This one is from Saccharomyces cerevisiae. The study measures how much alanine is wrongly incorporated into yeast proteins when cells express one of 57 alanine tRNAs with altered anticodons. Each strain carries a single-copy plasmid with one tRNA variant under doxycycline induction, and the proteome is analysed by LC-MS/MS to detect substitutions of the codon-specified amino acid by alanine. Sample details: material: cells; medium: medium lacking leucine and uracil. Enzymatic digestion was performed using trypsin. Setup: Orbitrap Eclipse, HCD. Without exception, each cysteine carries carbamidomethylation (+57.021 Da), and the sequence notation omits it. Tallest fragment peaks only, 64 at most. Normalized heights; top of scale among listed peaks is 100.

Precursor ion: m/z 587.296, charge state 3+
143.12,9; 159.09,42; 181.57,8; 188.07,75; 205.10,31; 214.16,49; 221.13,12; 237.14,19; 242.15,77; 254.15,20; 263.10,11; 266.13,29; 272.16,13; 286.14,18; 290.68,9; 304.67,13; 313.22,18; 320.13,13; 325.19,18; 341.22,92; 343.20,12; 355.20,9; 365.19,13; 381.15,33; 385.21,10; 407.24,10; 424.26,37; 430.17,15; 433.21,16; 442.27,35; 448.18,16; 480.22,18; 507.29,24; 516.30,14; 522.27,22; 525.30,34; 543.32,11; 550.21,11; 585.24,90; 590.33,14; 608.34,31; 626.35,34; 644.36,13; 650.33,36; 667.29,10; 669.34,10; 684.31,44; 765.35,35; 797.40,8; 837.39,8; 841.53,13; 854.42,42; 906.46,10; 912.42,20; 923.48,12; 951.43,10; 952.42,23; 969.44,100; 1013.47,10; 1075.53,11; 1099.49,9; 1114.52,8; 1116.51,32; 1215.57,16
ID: K(ac)AVTTTFDK(ac)VHQDW (very likely, 90%)
Mods: acetylation on K1 and acetylation on K9; Formula: C80H118N20O25; Intensity explained: 71%; Backbone bonds with an ion: 12 of 13; Observed mass: 1758.866 Da; Order taken from the database: K1-A2
Interpreted peaks:
205.10,y1
320.13,y2
448.18,y3
585.24,y4
684.31,y5
854.42,y6
969.44,y7
1116.51,y8
242.15,b2
341.22,b3
442.27,b4
543.32,b5
272.16,b5²⁺
644.36,b6
906.46,b8
430.17,y3-H2O
667.29,y5-NH3
837.39,y6-NH3
951.43,y7-H2O
952.42,y7-NH3
1099.49,y8-NH3
424.26,b4-H2O
525.30,b5-H2O
626.35,b6-H2O
143.12,a1
214.16,a2
313.22,a3
237.14,internal VH
263.10,internal FD
266.13,internal HQ
286.14,internal DK(ac)
365.19,internal VHQ
381.15,internal HQD
385.21,internal DK(ac)V
407.24,internal K(ac)VH
433.21,internal FDK(ac)
480.22,internal VHQD
522.27,internal DK(ac)VH
159.09,imm(W)